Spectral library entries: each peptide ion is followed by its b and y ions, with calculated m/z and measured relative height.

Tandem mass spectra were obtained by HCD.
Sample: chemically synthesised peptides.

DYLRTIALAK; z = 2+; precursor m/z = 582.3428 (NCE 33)
147.11:59[y1+] 218.15:57[y2+] 279.10:7[b2+] 331.23:12[y3+] 381.71:4[b6++] 402.27:9[y4+] 417.23:11[b7++] 524.83:30[y9++]
548.28:4[b4+] 616.40:4[y6+] 649.33:9[b5+] 762.41:20[b6+] 772.50:3[y7+] 833.45:100[b7+] 885.59:6[y8+] 946.54:95[b8+]
1017.57:57[b9+]

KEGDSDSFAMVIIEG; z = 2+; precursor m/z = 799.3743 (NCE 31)
205.08:23[y2+] 318.17:23[y3+] 431.25:4[y4+] 469.20:22[b9++] 534.72:27[b10++] 584.25:38[b11++] 632.25:4[b6+] 640.79:6[b12++]
866.35:9[b8+] 937.39:41[b9+] 1068.43:78[b10+] 1167.50:100[b11+] 1280.58:60[b12+] 1393.67:9[b13+]

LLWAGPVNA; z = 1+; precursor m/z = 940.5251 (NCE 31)
204.10:50[y2+] 227.18:9[b2+] 303.17:7[y3+] 400.22:100[y4+] 413.25:33[b3+] 457.24:88[y5+] 484.29:25[b4+] 528.28:23[y6+]
541.31:24[b5+] 638.37:11[b6+] 714.36:23[y7+] 737.43:12[b7+]

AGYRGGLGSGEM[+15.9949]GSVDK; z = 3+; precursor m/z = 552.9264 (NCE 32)
129.07:8[b2+] 147.11:29[y1+] 262.14:48[y2+] 281.64:2[b6++] 292.13:1[b3+] 326.65:15[y6++] 338.18:4[b7++] 361.21:17[y3+]
366.69:4[b8++] 391.17:6[y7++] 410.21:5[b9++] 419.68:12[y8++] 438.72:5[b10++] 448.23:23[b4+] 448.24:23[y4+] 463.20:15[y9++]
491.71:2[y10++] 503.24:8[b11++] 505.25:100[b5+] 505.26:100[y5+] 548.25:1[y11++] 562.27:26[b6+] 576.76:2[b12++] 576.76:2[y12++]
648.79:1[b14++] 652.30:73[y6+] 675.36:58[b7+] 683.33:3[y14++] 732.38:64[b8+] 764.86:8[y15++] 781.34:16[y7+] 793.37:14[y16++]
819.41:28[b9+] 838.36:33[y8+] 876.43:29[b10+] 925.39:9[y9+] 982.41:10[y10+] 1005.47:16[b11+] 1152.51:1[b12+] 1152.52:1[y12+]
1209.53:1[b13+] 1209.54:1[y13+]

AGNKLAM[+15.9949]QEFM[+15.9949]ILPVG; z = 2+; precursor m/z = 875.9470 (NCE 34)
175.11:10[y2+] 243.11:3[b3+] 272.16:100[y3+] 371.20:6[b4+] 385.24:9[y4+] 415.71:3[b8++] 480.23:21[b9++] 484.29:11[b5+]
553.77:16[b10++] 555.32:12[b6+] 627.29:25[b11++] 702.36:10[b7+] 830.42:7[b8+] 959.46:15[b9+] 1106.53:10[b10+] 1253.57:11[b11+]
1366.65:5[b12+] 1479.73:6[b13+]

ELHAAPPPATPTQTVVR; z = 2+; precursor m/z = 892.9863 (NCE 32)
380.19:22[b3+] 451.23:25[b4+] 522.27:28[b5+] 535.30:1[y10++] 583.83:10[y11++] 619.32:1[b6+] 632.36:14[y12++] 771.92:1[y15++]
800.46:3[y7+] 901.51:1[y8+] 1069.60:6[y10+] 1166.65:14[y11+] 1263.71:100[y12+] 1334.74:16[y13+] 1405.78:8[y14+]

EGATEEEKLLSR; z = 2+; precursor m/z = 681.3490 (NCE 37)
175.12:63[y1+] 187.07:43[b2+] 258.11:20[b3+] 262.15:46[y2+] 359.16:9[b4+] 375.24:47[y3+] 437.75:7[y7++] 488.32:69[y4+]
502.27:8[y8++] 552.80:26[y9++] 588.32:9[y10++] 616.41:64[y5+] 616.83:13[y11++] 745.46:73[y6+] 874.50:100[y7+] 987.46:3[b9+]
1003.54:76[y8+] 1104.59:51[y9+] 1175.63:6[y10+] 1232.65:3[y11+]

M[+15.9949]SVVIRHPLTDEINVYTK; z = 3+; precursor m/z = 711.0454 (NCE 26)
147.11:34[y1+] 235.07:39[b2+] 248.16:29[y2+] 334.14:40[b3+] 411.22:12[y3+] 420.23:21[b7++] 525.30:56[b9++] 575.82:10[b10++]
624.34:10[y5+] 646.84:88[y11++] 715.37:10[y12++] 793.42:23[y13++] 811.42:41[b14++] 839.46:64[b7+] 849.96:49[y14++] 860.96:35[b15++]
899.50:100[y15++] 942.49:10[b16++] 949.03:38[y16++] 981.49:12[y8+] 992.55:11[y17++] 1082.54:50[y9+]

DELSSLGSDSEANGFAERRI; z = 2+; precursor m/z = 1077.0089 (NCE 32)
245.08:27[b2+] 288.20:7[y2+] 358.16:19[b3+] 444.30:20[y3+] 445.19:6[b4+] 532.22:2[b5+] 581.80:2[y10++] 625.32:100[y11++]
682.83:3[y12++] 702.33:2[b7+] 726.35:3[y13++] 754.86:5[y14++] 811.40:4[y15++] 848.47:4[y7+] 854.92:3[y16++] 898.43:8[y17++]
904.39:2[b9+] 954.97:22[y18++] 1011.46:9[b19++] 1019.50:52[y19++] 1033.55:4[y9+] 1249.63:4[y11+]

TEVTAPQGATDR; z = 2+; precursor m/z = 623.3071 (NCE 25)
175.12:5[y1+] 231.10:52[b2+] 330.17:21[b3+] 372.69:14[y7++] 391.19:2[y3+] 408.20:6[y8++] 431.21:9[b4+] 502.25:14[b5+]
508.26:17[y10++] 519.25:5[y5+] 599.30:7[b6+] 647.31:3[y6+] 744.36:100[y7+] 815.40:21[y8+] 916.45:42[y9+] 1015.52:18[y10+]

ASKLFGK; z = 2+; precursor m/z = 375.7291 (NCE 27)
147.11:23[y1+] 159.08:25[b2+] 204.13:44[y2+] 287.17:9[b3+] 296.69:31[y5++] 340.21:99[y6++] 351.20:61[y3+] 400.26:17[b4+]
464.29:100[y4+] 547.32:7[b5+] 592.38:63[y5+] 604.35:7[b6+] 679.41:58[y6+]